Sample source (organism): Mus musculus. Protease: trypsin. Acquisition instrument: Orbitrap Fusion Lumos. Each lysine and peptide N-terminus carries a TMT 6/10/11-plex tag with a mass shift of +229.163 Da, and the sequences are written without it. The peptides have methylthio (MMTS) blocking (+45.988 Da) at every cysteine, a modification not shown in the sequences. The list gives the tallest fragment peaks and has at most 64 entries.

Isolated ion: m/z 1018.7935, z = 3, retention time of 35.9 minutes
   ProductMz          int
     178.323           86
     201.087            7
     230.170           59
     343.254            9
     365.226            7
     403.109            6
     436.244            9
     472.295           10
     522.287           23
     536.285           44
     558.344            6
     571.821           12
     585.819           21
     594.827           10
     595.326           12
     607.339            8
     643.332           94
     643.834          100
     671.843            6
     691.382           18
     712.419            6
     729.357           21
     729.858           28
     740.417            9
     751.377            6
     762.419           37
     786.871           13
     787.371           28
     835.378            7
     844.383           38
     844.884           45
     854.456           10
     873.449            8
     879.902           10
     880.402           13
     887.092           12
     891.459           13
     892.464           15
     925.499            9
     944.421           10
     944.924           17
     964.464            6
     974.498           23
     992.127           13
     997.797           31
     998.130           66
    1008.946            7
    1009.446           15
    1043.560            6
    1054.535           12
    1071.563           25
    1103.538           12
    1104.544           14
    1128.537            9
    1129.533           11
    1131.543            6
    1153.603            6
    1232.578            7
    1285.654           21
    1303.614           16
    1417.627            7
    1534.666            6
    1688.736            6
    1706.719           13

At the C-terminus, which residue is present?
Aspartate, symbol D.

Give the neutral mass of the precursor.
3053.359 Da [(m/z − 1.00728) × 3].

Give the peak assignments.
230.170: intact tag, 343.254: b1, 403.109: int DGDD, 436.244: b5²⁺, 472.295: b2, 536.285: b7²⁺, 558.344: int EAK, 585.819: b8²⁺, 643.332: b9²⁺, 643.834: b9²⁺ iso1, 671.843: b10²⁺, 691.382: y4, 729.357: b11²⁺, 729.858: b11²⁺ iso1, 740.417: b4-NH3, 762.419: y5, 786.871: b12²⁺, 835.378: b13-H2O²⁺, 844.383: b13²⁺, 844.884: b13²⁺ iso1, 854.456: b5-NH3, 873.449: y6-H2O, 879.902: b14²⁺, 880.402: b14²⁺ iso1, 891.459: y6, 925.499: b6-NH3, 944.421: b15²⁺, 944.924: b15²⁺ iso1, 974.498: y7-CH4SO, 1008.946: b16²⁺, 1009.446: b16²⁺ iso1, 1043.560: a7, 1054.535: b7-NH3, 1071.563: b7, 1103.538: y8-CH4SO, 1104.544: y8-CH4SO iso1, 1153.603: b8-NH3, 1232.578: y9-CH4SO, 1285.654: b9, 1303.614: y10-CH4SO

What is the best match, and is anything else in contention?
LERENAEVDGDDDAEEM[Oxidation]EAKAED
Confidence: 99%

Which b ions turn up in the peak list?
b1, b2, b5, b7, b8, b9, b10, b11, b12, b13, b14, b15 and b16.

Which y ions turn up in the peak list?
y4, y5 and y6.

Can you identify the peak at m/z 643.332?
The ion at m/z 643.332 is b9²⁺, corresponding to the first 9 residues (LERENAEVD), charge 2+.